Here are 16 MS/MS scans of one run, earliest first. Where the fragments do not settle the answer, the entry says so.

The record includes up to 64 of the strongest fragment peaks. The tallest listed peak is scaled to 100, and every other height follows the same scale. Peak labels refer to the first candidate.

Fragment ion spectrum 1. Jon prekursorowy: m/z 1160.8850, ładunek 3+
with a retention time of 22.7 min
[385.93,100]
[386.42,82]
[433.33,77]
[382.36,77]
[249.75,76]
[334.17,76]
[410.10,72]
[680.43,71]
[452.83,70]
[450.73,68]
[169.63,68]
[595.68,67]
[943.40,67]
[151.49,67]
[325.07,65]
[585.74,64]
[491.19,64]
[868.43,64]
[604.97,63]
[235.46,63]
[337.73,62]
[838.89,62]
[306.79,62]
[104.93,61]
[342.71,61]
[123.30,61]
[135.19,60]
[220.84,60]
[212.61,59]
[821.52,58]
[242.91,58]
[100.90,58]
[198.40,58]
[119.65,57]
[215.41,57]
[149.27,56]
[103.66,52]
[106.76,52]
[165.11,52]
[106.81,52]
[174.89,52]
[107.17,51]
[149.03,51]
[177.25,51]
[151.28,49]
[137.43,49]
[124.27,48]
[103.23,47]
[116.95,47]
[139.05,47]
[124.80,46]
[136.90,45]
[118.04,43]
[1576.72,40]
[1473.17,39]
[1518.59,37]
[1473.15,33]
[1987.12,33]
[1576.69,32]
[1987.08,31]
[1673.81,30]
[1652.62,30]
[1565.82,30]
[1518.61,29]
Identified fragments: nothing assigned
Best match: no reliable match

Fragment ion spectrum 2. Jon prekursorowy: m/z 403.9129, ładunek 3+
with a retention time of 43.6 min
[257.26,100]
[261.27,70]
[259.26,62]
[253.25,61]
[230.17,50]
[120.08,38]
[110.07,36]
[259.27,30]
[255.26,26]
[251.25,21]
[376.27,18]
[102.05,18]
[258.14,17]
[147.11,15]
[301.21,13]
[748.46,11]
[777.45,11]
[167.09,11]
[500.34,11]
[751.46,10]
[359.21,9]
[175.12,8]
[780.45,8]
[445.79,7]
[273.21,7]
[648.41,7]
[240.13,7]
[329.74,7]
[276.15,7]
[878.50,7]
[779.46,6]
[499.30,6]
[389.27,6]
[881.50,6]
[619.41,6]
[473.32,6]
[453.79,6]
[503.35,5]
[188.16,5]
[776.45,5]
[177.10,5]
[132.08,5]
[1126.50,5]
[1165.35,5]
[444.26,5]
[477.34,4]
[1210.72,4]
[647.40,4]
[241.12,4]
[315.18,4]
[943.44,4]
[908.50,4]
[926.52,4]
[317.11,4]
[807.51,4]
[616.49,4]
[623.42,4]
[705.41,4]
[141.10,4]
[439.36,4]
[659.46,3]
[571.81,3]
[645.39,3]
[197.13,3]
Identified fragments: nothing assigned
Best match: no reliable match

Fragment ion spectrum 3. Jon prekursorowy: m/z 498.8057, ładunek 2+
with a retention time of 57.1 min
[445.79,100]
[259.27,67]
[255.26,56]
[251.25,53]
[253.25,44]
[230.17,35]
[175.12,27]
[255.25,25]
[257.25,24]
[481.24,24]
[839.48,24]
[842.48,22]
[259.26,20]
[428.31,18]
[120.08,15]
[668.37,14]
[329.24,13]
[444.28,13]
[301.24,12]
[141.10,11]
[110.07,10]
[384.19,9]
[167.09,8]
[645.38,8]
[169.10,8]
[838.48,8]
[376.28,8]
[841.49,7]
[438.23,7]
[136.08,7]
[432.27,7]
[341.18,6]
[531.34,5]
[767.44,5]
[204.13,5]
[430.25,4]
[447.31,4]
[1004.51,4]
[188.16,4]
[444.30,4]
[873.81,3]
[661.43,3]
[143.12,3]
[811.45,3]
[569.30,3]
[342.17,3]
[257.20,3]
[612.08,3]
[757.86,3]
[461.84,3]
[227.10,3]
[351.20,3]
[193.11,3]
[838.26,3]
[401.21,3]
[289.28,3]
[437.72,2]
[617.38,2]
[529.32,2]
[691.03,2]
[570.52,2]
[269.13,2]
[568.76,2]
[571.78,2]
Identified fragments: [(175.12, "y1"), (230.17, "whole tag"), (301.24, "a1"), (329.24, "b1"), (384.19, "y3-NH3"), (401.21, "y3"), (428.31, "b2"), (481.24, "y4-NH3"), (569.30, "y5"), (668.37, "y6")]
Best match: [TMT6plex]-VVAPPER
ID confidence: 45%

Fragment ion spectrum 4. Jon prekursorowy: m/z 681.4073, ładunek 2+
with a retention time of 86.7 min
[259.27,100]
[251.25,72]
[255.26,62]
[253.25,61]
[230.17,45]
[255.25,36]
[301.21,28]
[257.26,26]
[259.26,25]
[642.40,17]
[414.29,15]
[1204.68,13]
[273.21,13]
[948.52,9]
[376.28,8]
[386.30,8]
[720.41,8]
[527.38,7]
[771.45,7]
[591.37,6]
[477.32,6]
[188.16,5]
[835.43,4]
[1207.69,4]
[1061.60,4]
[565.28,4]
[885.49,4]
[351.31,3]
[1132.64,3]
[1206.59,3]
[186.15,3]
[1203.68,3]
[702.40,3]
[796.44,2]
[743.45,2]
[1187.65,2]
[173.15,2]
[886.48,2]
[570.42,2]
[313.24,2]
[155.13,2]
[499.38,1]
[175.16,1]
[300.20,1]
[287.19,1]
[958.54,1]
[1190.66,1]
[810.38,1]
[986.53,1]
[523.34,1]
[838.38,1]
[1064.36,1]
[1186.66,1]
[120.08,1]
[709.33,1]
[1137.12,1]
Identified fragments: [(230.17, "whole tag"), (273.21, "a1"), (301.21, "b1"), (376.28, "y1"), (386.30, "a2"), (414.29, "b2"), (477.32, "y2"), (499.38, "a3"), (527.38, "b3"), (591.37, "y3"), (642.40, "b4"), (702.40, "y4-H2O"), (720.41, "y4"), (743.45, "a5"), (771.45, "b5"), (835.43, "y5"), (885.49, "b6"), (948.52, "y6"), (958.54, "a7"), (986.53, "b7"), (1061.60, "y7")]
Best match: [TMT6plex]-AILDENTK[TMT6plex]
ID confidence: 98%

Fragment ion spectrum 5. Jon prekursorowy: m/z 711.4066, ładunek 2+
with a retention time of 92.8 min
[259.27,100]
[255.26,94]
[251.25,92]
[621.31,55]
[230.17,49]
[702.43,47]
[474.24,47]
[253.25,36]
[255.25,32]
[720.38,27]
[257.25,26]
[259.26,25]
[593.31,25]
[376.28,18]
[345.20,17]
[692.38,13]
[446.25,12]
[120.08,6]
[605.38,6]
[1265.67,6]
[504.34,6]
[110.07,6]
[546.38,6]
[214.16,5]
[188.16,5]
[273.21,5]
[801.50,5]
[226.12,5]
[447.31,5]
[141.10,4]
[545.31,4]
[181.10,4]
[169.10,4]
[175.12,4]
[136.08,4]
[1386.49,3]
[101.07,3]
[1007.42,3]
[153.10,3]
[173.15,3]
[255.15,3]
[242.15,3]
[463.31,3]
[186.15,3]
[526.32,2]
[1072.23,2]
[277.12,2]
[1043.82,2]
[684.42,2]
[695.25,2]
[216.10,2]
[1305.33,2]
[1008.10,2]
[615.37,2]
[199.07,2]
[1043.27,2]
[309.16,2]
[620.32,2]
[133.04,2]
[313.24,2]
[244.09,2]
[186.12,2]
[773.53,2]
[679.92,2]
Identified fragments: [(101.07, "immonium Q"), (120.08, "immonium F"), (230.17, "whole tag"), (345.20, "b1"), (376.28, "y1"), (446.25, "a2"), (474.24, "b2"), (504.34, "y2"), (593.31, "a3"), (605.38, "y3"), (621.31, "b3"), (684.42, "y4-H2O"), (692.38, "a4"), (702.43, "y4"), (720.38, "b4"), (801.50, "y5")]
Best match: [TMT6plex]-DEFVPTQK[TMT6plex]
ID confidence: 98%

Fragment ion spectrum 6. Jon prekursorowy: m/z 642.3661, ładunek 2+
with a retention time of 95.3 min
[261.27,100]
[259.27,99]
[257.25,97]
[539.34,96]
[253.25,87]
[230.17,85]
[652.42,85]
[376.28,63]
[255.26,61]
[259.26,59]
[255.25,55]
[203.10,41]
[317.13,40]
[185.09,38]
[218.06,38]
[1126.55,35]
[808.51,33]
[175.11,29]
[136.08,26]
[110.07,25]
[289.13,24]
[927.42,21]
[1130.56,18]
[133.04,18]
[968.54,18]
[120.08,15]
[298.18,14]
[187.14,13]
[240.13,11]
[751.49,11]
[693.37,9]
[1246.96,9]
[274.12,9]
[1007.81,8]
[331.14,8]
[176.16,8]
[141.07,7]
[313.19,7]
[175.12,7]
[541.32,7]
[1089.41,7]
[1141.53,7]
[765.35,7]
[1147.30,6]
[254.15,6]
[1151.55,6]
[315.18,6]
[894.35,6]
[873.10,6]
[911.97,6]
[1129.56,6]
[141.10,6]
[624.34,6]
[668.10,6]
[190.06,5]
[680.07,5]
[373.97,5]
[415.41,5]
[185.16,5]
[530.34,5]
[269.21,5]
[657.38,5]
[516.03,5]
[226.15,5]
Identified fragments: nothing assigned
Best match: not identified

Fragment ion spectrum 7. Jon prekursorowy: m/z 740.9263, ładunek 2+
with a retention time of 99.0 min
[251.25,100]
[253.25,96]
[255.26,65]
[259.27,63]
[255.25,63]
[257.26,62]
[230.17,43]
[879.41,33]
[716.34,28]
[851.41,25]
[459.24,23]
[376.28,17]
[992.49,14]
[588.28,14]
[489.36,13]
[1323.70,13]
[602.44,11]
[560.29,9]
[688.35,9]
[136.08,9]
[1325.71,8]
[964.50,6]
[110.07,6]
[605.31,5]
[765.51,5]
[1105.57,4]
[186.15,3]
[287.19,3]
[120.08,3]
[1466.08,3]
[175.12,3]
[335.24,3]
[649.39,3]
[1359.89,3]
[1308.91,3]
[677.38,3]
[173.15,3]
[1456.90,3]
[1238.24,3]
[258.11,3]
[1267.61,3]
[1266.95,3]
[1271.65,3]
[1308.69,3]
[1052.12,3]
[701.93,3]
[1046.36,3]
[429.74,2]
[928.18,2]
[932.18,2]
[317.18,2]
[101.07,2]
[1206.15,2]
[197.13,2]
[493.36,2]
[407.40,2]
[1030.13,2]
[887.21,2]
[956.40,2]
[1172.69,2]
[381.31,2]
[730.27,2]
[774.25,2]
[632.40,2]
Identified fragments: [(101.07, "immonium Q"), (136.08, "immonium Y"), (230.17, "whole tag"), (287.19, "b1"), (376.28, "y1"), (459.24, "b3"), (489.36, "y2"), (560.29, "a4"), (588.28, "b4"), (602.44, "y3"), (688.35, "a5"), (716.34, "b5"), (765.51, "y4"), (851.41, "a6"), (879.41, "b6"), (964.50, "a7"), (992.49, "b7"), (1105.57, "b8")]
Best match: [TMT6plex]-GGDEQYLLK[TMT6plex]
ID confidence: 95%

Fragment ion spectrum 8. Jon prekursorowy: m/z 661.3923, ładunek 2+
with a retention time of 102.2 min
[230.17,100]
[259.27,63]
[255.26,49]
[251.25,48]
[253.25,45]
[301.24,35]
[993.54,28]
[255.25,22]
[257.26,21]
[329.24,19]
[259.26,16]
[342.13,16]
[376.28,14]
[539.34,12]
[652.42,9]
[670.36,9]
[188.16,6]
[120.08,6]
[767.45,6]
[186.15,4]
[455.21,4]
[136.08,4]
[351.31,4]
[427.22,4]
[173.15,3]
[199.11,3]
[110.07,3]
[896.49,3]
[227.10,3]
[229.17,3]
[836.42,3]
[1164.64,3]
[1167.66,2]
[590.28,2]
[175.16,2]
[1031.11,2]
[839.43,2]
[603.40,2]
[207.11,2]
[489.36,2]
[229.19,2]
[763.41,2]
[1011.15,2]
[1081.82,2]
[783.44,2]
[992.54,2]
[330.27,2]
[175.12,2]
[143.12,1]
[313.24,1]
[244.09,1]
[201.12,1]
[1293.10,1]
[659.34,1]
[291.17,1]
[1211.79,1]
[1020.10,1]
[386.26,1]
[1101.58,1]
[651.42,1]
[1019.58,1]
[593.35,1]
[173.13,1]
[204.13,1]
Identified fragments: [(136.08, "immonium Y"), (230.17, "whole tag"), (301.24, "a1"), (329.24, "b1"), (342.13, "int(PED)"), (376.28, "y1"), (455.21, "int(PEDI)"), (539.34, "y2"), (652.42, "y3"), (670.36, "b4"), (767.45, "y4"), (783.44, "b5"), (896.49, "y5"), (993.54, "y6")]
Best match: [TMT6plex]-VPEDIYK[TMT6plex]
ID confidence: 99%

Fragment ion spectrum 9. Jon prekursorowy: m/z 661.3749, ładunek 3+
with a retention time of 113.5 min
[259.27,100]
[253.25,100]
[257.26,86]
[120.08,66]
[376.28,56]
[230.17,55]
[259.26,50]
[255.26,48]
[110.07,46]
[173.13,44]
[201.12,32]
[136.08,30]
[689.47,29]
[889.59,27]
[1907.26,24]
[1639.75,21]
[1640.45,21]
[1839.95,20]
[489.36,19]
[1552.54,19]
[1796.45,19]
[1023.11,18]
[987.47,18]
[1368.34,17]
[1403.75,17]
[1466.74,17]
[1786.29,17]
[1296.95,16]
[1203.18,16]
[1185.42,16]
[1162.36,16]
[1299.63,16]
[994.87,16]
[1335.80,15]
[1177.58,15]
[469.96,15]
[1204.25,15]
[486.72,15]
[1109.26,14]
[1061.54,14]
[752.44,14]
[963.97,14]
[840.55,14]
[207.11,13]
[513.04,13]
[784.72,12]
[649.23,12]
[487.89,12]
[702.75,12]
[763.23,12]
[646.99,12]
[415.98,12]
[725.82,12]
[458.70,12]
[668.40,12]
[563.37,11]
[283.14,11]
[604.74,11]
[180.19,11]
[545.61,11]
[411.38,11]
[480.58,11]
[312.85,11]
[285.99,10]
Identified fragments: nothing assigned
Best match: no peptide assigned

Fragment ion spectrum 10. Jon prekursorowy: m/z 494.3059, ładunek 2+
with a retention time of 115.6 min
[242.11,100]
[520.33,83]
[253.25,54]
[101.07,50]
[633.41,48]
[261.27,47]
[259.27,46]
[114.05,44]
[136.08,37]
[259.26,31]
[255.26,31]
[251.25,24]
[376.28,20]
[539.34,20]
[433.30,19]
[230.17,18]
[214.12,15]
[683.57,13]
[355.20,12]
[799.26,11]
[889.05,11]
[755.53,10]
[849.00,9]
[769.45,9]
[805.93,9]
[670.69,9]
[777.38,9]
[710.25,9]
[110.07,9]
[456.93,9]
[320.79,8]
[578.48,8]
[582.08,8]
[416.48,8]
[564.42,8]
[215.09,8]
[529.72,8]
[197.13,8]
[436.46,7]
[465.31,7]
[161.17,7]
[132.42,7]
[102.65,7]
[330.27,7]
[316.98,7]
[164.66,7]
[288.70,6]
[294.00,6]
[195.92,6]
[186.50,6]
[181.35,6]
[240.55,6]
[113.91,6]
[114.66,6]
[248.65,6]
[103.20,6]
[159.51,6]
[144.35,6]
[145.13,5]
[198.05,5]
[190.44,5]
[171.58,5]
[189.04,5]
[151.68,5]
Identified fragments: [(101.07, "immonium Q"), (114.05, "b1"), (214.12, "a2"), (230.17, "whole tag"), (242.11, "b2"), (355.20, "b3"), (376.28, "y1"), (433.30, "y2"), (520.33, "y3"), (633.41, "y4")]
Best match: [Acetyl]-AQILSGK[TMT6plex]
ID confidence: 85%

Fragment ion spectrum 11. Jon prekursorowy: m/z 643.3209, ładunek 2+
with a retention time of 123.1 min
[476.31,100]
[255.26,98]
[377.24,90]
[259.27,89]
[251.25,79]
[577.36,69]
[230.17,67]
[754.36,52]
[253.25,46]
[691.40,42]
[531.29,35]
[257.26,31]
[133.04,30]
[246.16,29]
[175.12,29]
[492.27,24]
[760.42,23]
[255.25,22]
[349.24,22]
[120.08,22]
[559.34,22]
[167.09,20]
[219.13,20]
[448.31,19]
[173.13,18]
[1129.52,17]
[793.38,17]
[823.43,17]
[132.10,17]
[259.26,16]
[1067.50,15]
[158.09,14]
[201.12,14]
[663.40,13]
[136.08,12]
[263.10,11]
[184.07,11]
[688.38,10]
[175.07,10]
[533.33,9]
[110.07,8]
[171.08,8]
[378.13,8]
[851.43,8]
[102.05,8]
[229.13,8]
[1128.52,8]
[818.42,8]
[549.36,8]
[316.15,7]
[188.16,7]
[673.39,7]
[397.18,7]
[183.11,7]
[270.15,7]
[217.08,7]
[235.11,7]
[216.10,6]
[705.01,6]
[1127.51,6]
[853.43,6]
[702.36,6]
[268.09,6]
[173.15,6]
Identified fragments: [(120.08, "immonium F"), (132.10, "y1"), (133.04, "immonium C(cam)"), (201.12, "y2-H2O"), (219.13, "y2"), (230.17, "whole tag"), (316.15, "y3-H2O"), (349.24, "a1"), (377.24, "b1"), (448.31, "a2"), (476.31, "b2"), (549.36, "a3"), (559.34, "b3-H2O"), (577.36, "b3"), (663.40, "a4"), (673.39, "b4-H2O"), (691.40, "b4"), (823.43, "a5"), (851.43, "b5"), (1067.50, "b7")]
Best match: [TMT6plex]-FVTNC[Carbamidomethyl]TDSI
ID confidence: 95%

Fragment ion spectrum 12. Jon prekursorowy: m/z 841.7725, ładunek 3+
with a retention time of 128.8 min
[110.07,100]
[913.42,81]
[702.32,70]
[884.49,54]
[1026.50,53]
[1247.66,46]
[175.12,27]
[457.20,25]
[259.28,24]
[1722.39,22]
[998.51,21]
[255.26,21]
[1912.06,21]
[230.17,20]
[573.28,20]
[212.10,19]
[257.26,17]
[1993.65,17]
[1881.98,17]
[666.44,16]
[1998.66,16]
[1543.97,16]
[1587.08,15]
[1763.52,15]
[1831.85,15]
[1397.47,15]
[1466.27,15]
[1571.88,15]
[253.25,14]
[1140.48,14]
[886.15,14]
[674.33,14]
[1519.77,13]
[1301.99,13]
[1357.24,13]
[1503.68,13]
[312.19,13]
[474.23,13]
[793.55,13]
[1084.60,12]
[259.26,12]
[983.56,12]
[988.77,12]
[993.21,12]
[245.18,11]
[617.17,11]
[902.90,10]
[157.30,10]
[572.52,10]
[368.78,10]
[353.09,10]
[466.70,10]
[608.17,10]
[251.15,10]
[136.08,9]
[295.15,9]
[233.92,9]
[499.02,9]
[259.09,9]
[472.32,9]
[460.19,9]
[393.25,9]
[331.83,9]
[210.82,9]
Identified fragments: [(110.07, "immonium H"), (136.08, "immonium Y"), (175.12, "y1"), (212.10, "int(PN)"), (230.17, "whole tag"), (251.15, "int(LH)"), (312.19, "int(PIT)"), (457.20, "y4-NH3"), (474.23, "y4"), (573.28, "b3"), (674.33, "a4"), (702.32, "b4"), (884.49, "y8"), (913.42, "b6"), (983.56, "y9"), (998.51, "a7"), (1026.50, "b7"), (1084.60, "y10"), (1247.66, "y11")]
Best match: [TMT6plex]-DNNEPNLHLYTVPITVPSDR
ID confidence: 99%

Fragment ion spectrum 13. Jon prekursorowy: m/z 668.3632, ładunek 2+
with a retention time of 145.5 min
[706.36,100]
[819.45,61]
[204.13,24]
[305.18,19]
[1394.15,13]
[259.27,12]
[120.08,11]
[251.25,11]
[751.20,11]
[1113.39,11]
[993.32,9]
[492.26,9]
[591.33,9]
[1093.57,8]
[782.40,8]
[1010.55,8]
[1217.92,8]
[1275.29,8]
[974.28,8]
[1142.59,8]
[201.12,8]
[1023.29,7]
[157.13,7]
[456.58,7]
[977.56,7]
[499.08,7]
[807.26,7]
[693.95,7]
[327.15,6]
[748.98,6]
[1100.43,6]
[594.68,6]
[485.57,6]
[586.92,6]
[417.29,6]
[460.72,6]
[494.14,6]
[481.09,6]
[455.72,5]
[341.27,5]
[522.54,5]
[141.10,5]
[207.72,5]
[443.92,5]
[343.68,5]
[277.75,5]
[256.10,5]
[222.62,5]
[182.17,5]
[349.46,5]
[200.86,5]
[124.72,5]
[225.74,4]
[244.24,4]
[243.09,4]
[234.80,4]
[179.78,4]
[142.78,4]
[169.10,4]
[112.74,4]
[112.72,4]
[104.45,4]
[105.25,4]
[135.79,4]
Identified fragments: nothing assigned
Best match: unassigned

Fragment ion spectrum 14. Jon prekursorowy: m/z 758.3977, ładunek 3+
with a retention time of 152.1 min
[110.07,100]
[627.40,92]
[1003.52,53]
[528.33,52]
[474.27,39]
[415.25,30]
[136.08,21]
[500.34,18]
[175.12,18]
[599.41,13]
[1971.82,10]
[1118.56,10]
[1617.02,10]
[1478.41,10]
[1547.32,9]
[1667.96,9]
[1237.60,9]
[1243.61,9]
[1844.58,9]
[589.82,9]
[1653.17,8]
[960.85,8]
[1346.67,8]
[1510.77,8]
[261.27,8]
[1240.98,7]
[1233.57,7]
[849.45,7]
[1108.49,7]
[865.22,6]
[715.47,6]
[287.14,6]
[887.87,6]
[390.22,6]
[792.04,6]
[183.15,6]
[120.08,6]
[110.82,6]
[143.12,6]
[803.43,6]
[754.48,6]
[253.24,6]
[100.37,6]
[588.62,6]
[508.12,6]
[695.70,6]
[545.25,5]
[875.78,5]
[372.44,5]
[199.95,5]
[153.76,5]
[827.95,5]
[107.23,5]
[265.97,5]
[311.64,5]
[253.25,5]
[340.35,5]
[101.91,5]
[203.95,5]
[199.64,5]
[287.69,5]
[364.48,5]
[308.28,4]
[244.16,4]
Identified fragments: [(110.07, "immonium H"), (120.08, "immonium F"), (136.08, "immonium Y"), (175.12, "y1"), (287.14, "y2-NH3"), (415.25, "b2"), (474.27, "y4"), (500.34, "a3"), (528.33, "b3"), (599.41, "a4"), (627.40, "b4"), (849.45, "y7"), (1003.52, "y9"), (1118.56, "y10"), (1233.57, "y11"), (1346.67, "y12")]
Best match: [TMT6plex]-GQLVHYIDDGPLFDGLER
ID confidence: 99%

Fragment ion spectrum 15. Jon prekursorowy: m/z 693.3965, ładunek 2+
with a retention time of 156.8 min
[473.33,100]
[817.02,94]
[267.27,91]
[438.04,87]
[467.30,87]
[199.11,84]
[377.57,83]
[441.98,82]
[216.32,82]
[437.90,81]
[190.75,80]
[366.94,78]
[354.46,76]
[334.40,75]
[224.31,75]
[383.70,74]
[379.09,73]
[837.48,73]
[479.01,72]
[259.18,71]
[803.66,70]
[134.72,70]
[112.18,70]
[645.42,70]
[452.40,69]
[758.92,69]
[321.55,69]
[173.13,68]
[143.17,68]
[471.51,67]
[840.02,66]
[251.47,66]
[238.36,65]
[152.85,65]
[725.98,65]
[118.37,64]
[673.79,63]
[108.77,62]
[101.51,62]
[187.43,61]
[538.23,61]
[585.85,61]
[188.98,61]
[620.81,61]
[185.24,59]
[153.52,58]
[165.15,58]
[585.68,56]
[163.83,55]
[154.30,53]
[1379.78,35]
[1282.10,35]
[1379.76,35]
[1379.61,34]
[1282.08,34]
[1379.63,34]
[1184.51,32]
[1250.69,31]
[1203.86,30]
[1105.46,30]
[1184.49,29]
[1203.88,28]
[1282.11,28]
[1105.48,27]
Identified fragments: nothing assigned
Best match: none found

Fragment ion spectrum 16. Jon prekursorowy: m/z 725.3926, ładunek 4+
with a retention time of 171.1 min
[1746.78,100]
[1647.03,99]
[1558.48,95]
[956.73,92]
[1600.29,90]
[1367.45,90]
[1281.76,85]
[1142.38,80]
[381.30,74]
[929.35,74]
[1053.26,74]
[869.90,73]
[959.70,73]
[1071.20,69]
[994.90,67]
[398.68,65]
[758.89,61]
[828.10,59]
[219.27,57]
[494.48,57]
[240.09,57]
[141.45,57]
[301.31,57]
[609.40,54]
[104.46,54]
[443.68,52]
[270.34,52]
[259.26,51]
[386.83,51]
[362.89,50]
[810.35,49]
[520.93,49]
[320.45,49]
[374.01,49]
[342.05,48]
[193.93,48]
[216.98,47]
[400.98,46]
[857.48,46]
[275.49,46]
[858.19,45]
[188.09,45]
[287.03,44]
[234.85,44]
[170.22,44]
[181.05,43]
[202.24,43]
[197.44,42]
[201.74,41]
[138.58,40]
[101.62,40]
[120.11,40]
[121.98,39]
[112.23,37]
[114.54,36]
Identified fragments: nothing assigned
Best match: not identified

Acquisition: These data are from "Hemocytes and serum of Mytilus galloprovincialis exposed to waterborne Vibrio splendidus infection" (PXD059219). The sample originates from Mytilus galloprovincialis. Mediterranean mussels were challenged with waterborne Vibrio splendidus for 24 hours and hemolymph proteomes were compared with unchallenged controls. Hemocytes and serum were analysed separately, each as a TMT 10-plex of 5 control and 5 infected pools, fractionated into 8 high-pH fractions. Conditions of this sample: run type: fraction series; material: hemocytes; tmt mix: 5 control and 5 Vibrio splendidus infected pools; fraction: high pH fraction 4. Proteolytic enzyme: trypsin. Spectra were acquired on LTQ Orbitrap Elite.